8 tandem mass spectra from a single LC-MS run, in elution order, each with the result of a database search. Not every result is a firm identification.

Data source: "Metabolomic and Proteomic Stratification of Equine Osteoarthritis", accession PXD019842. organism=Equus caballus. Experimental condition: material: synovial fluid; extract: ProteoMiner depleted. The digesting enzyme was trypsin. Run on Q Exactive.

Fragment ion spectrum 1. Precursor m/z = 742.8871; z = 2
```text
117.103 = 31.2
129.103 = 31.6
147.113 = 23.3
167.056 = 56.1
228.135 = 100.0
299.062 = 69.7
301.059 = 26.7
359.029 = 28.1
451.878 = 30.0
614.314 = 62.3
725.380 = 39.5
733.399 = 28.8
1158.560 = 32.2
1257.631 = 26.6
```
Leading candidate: VQVYSRHPAENGK
Confidence: 90%
Other possibilities: none
Modifications: none; Theoretical neutral mass: 1483.7532 Da; Bonds covered: 4 of 12; Source protein: Beta-2-microglobulin (B2M, P30441)
What each peak is:
```text
117.103 = 31.2 "unknown"
129.103 = 31.6 "y1-H2O"
147.113 = 23.3 "y1"
167.056 = 56.1 "unknown"
228.135 = 100.0 "b2"
299.062 = 69.7 "unknown"
301.059 = 26.7 "unknown"
359.029 = 28.1 "unknown"
451.878 = 30.0 "unknown"
614.314 = 62.3 "unknown"
725.380 = 39.5 "unknown"
733.399 = 28.8 "b6"
1158.560 = 32.2 "y10"
1257.631 = 26.6 "y11"
```

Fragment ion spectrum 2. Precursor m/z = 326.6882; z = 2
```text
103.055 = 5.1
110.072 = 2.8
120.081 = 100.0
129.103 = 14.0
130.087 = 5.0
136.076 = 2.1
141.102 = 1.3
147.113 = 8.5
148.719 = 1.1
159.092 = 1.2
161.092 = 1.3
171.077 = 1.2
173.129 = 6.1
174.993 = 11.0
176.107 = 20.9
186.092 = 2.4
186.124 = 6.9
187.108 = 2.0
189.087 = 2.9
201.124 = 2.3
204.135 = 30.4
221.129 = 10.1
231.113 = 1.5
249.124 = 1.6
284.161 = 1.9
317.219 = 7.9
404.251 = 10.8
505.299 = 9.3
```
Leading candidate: unknown

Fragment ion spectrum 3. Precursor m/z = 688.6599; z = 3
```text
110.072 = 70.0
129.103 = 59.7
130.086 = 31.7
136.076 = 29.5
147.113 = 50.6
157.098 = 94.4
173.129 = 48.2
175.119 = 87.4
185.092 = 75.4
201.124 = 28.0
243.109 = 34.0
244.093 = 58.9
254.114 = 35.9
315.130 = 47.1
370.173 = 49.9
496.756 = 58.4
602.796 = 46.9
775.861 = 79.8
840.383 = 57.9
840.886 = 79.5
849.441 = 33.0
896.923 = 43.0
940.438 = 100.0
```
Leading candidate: SPSLESC[Carbamidomethyl]VPDRGQQYQGR
Confidence: 90%
Other possibilities: none
Modifications: carbamidomethylation on C7; Theoretical neutral mass: 2062.9491 Da; Bonds covered: 7 of 17; Source protein: Prothrombin (F2, F7BFJ1); Cleavage: one end was not made by the enzyme
What each peak is:
```text
110.072 = 70.0 "unknown"
129.103 = 59.7 "unknown"
130.086 = 31.7 "unknown"
136.076 = 29.5 "imm Y"
147.113 = 50.6 "unknown"
157.098 = 94.4 "a2"
173.129 = 48.2 "int SL-CO"
175.119 = 87.4 "y1"
185.092 = 75.4 "b2"
201.124 = 28.0 "int SL"
243.109 = 34.0 "unknown"
244.093 = 58.9 "unknown"
254.114 = 35.9 "b3-H2O"
315.130 = 47.1 "unknown"
370.173 = 49.9 "unknown"
496.756 = 58.4 "y8++"
602.796 = 46.9 "y10++"
775.861 = 79.8 "y13++"
840.383 = 57.9 "y14++"
840.886 = 79.5 "y14++ 13C"
849.441 = 33.0 "unknown"
896.923 = 43.0 "y15++"
940.438 = 100.0 "y16++"
```

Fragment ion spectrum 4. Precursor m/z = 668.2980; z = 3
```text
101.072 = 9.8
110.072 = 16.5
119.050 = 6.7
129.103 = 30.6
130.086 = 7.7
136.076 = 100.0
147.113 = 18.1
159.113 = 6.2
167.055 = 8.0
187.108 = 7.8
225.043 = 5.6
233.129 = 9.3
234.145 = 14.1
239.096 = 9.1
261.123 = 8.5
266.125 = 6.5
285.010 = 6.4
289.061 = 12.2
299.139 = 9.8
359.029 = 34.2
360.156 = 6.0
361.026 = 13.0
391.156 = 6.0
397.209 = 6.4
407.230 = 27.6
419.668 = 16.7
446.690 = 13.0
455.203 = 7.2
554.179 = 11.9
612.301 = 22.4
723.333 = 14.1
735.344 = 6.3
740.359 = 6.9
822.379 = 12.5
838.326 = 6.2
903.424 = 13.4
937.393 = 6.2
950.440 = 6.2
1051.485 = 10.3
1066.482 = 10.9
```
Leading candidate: C[Trioxidation]HAGHLNGVYYQGGTYSK
Confidence: 85%
Other possibilities: other, 15%
Modifications: trioxidation on C1; Theoretical neutral mass: 2001.8639 Da; Bonds covered: 11 of 17; Source protein: Fibrinogen gamma chain (FGG, F6W2Y1)
What each peak is:
```text
101.072 = 9.8 "imm Q"
110.072 = 16.5 "imm H"
119.050 = 6.7 "unknown"
129.103 = 30.6 "y1-H2O"
130.086 = 7.7 "y1-NH3"
136.076 = 100.0 "imm Y"
147.113 = 18.1 "y1"
159.113 = 6.2 "unknown"
167.055 = 8.0 "unknown"
187.108 = 7.8 "unknown"
225.043 = 5.6 "unknown"
233.129 = 9.3 "unknown"
234.145 = 14.1 "y2"
239.096 = 9.1 "unknown"
261.123 = 8.5 "unknown"
266.125 = 6.5 "int HAG"
285.010 = 6.4 "unknown"
289.061 = 12.2 "b2"
299.139 = 9.8 "unknown"
359.029 = 34.2 "unknown"
360.156 = 6.0 "unknown"
361.026 = 13.0 "unknown"
391.156 = 6.0 "b7++"
397.209 = 6.4 "y3"
407.230 = 27.6 "unknown"
419.668 = 16.7 "b8++"
446.690 = 13.0 "unknown"
455.203 = 7.2 "unknown"
554.179 = 11.9 "b5"
612.301 = 22.4 "y6"
723.333 = 14.1 "y7-NH3"
735.344 = 6.3 "unknown"
740.359 = 6.9 "y7"
822.379 = 12.5 "unknown"
838.326 = 6.2 "b8"
903.424 = 13.4 "y8"
937.393 = 6.2 "b9"
950.440 = 6.2 "unknown"
1051.485 = 10.3 "unknown"
1066.482 = 10.9 "y9"
```

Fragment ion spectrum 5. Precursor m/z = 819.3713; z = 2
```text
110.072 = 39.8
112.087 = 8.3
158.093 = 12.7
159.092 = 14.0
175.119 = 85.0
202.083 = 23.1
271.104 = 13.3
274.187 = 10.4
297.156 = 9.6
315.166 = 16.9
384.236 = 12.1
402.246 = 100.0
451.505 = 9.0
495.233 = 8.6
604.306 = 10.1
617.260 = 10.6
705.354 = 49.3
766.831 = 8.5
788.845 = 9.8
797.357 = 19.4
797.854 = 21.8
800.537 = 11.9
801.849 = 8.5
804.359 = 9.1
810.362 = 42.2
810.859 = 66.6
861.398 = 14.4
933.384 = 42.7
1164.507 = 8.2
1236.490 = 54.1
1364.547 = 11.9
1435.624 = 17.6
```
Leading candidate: NSLWHTGDTSDQVR with a sodium ion in place of a proton (+21.982 Da); the site is not settled
Confidence: 90%
Other possibilities: none
Source protein: Thrombospondin-4 (THBS4, F7E0P3)
What each peak is:
```text
110.072 = 39.8 "imm H"
112.087 = 8.3 "imm R-NH3"
158.093 = 12.7 "y1-NH3"
159.092 = 14.0 "imm W"
175.119 = 85.0 "y1"
202.083 = 23.1 "b2"
271.104 = 13.3 "unknown"
274.187 = 10.4 "y2"
297.156 = 9.6 "b3-H2O"
315.166 = 16.9 "b3"
384.236 = 12.1 "y3-H2O"
402.246 = 100.0 "y3"
451.505 = 9.0 "unknown"
495.233 = 8.6 "unknown"
604.306 = 10.1 "y5"
617.260 = 10.6 "unknown"
705.354 = 49.3 "y6"
766.831 = 8.5 "unknown"
788.845 = 9.8 "unknown"
797.357 = 19.4 "unknown"
797.854 = 21.8 "unknown"
800.537 = 11.9 "unknown"
801.849 = 8.5 "unknown"
804.359 = 9.1 "unknown"
810.362 = 42.2 "prec-H2O++"
810.859 = 66.6 "prec-NH3++"
861.398 = 14.4 "unknown"
933.384 = 42.7 "b8"
1164.507 = 8.2 "unknown"
1236.490 = 54.1 "b11"
1364.547 = 11.9 "b12"
1435.624 = 17.6 "unknown"
```

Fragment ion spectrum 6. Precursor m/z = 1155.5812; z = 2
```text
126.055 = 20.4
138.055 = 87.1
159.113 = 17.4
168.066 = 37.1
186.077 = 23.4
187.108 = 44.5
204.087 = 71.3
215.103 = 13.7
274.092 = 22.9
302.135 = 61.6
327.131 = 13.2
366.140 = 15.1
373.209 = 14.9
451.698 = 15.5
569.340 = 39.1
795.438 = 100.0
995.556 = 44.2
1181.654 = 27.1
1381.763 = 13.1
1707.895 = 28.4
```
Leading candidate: SVDVSDPDNSLSVSIPEPSPLR
Confidence: 90%
Other possibilities: none
Modifications: none; Theoretical neutral mass: 2309.1387 Da; Bonds covered: 8 of 21; Source protein: Aggrecan core protein (ACAN, F7C3C6); Cleavage: one end was not made by the enzyme
What each peak is:
```text
126.055 = 20.4 "unknown"
138.055 = 87.1 "unknown"
159.113 = 17.4 "a2"
168.066 = 37.1 "unknown"
186.077 = 23.4 "unknown"
187.108 = 44.5 "b2"
204.087 = 71.3 "unknown"
215.103 = 13.7 "int VD"
274.092 = 22.9 "unknown"
302.135 = 61.6 "b3"
327.131 = 13.2 "int PDN"
366.140 = 15.1 "unknown"
373.209 = 14.9 "unknown"
451.698 = 15.5 "unknown"
569.340 = 39.1 "y5"
795.438 = 100.0 "y7"
995.556 = 44.2 "y9"
1181.654 = 27.1 "y11"
1381.763 = 13.1 "y13"
1707.895 = 28.4 "y16"
```

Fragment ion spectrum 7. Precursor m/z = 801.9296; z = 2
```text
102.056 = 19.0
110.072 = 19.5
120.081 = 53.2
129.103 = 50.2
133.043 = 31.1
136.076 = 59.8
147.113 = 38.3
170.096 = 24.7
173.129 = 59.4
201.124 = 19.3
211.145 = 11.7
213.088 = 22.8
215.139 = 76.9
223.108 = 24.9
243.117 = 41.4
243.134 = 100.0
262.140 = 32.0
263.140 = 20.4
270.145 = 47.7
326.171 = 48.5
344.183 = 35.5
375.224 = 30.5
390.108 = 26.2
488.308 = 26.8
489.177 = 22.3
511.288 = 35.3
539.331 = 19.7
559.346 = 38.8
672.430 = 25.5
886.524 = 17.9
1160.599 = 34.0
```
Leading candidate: LETVC[Carbamidomethyl]NDVLALLDK
Confidence: 99%
Other possibilities: none
Modifications: carbamidomethylation on C5; Theoretical neutral mass: 1601.8335 Da; Bonds covered: 10 of 13; Source protein: 14-3-3 protein eta-like protein (K9KAK3); Cleavage: one end was not made by the enzyme
What each peak is:
```text
102.056 = 19.0 "imm E"
110.072 = 19.5 "unknown"
120.081 = 53.2 "unknown"
129.103 = 50.2 "y1-H2O"
133.043 = 31.1 "imm C(cam)"
136.076 = 59.8 "unknown"
147.113 = 38.3 "y1"
170.096 = 24.7 "unknown"
173.129 = 59.4 "int TV-CO"
201.124 = 19.3 "int TV"
211.145 = 11.7 "unknown"
213.088 = 22.8 "unknown"
215.139 = 76.9 "a2"
223.108 = 24.9 "unknown"
243.117 = 41.4 "unknown"
243.134 = 100.0 "b2"
262.140 = 32.0 "y2"
263.140 = 20.4 "unknown"
270.145 = 47.7 "unknown"
326.171 = 48.5 "b3-H2O"
344.183 = 35.5 "b3"
375.224 = 30.5 "y3"
390.108 = 26.2 "int C[Carbamidomethyl]ND"
488.308 = 26.8 "y4"
489.177 = 22.3 "int VC[Carbamidomethyl]ND"
511.288 = 35.3 "unknown"
539.331 = 19.7 "unknown"
559.346 = 38.8 "y5"
672.430 = 25.5 "y6"
886.524 = 17.9 "y8"
1160.599 = 34.0 "y10"
```

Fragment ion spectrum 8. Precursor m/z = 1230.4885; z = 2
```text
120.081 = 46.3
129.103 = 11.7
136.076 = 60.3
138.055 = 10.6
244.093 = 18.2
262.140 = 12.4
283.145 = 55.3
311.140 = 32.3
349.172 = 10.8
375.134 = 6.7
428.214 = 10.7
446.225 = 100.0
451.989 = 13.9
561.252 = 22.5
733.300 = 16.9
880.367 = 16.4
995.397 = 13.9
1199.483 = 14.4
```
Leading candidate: YFMGGEAGDAFDGFDFGDDPSDK
Confidence: 90%
Other possibilities: none
Modifications: none; Theoretical neutral mass: 2458.9536 Da; Bonds covered: 9 of 22; Source protein: Fibrinogen gamma chain (FGG, F6W2Y1); Cleavage: one end was not made by the enzyme
What each peak is:
```text
120.081 = 46.3 "imm F"
129.103 = 11.7 "y1-H2O"
136.076 = 60.3 "imm Y"
138.055 = 10.6 "unknown"
244.093 = 18.2 "int GGE"
262.140 = 12.4 "y2"
283.145 = 55.3 "a2"
311.140 = 32.3 "b2"
349.172 = 10.8 "y3"
375.134 = 6.7 "int MGGE"
428.214 = 10.7 "y4-H2O"
446.225 = 100.0 "y4"
451.989 = 13.9 "unknown"
561.252 = 22.5 "y5"
733.300 = 16.9 "y7"
880.367 = 16.4 "y8"
995.397 = 13.9 "y9"
1199.483 = 14.4 "y11"
```